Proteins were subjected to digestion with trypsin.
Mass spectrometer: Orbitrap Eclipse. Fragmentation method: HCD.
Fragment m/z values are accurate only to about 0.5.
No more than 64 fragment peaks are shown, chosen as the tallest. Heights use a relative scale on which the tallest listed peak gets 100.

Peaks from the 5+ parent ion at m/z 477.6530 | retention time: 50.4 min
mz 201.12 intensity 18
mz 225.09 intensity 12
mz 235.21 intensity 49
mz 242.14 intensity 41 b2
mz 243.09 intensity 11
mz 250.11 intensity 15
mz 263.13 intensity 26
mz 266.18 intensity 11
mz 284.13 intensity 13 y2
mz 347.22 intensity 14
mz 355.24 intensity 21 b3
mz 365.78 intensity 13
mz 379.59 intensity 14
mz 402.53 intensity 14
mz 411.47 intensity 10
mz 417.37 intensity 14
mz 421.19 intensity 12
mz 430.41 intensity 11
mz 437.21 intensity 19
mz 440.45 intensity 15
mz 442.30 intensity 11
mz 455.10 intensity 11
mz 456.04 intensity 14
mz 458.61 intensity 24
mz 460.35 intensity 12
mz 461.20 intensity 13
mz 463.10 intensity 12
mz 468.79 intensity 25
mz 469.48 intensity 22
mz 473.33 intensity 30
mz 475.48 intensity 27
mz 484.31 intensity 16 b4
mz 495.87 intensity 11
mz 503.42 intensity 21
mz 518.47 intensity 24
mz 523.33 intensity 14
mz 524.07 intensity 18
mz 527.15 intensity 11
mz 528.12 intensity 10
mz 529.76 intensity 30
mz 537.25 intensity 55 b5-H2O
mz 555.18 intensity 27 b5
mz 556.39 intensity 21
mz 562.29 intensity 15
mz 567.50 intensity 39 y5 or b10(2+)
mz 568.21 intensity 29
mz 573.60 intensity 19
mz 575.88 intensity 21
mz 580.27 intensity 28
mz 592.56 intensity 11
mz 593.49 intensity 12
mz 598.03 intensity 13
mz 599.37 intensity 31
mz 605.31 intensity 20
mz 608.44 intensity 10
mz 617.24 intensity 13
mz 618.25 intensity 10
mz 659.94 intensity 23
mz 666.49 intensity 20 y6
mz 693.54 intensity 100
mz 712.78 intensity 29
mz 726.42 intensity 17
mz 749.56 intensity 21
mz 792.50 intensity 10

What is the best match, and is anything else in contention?
1. LQLEAENYDGHTPLHVAVIHK - 0.99

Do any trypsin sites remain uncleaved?
Zero missed sites.

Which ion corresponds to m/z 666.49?
The signal at m/z 666.49 corresponds to y6, namely the last 6 residues (VAVIHK), charge 1+.

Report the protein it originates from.
NF-kappa-B inhibitor beta (Nfkbib, Q60778), residues 198 to 218.

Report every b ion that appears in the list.
b2, b3, b4 and b5.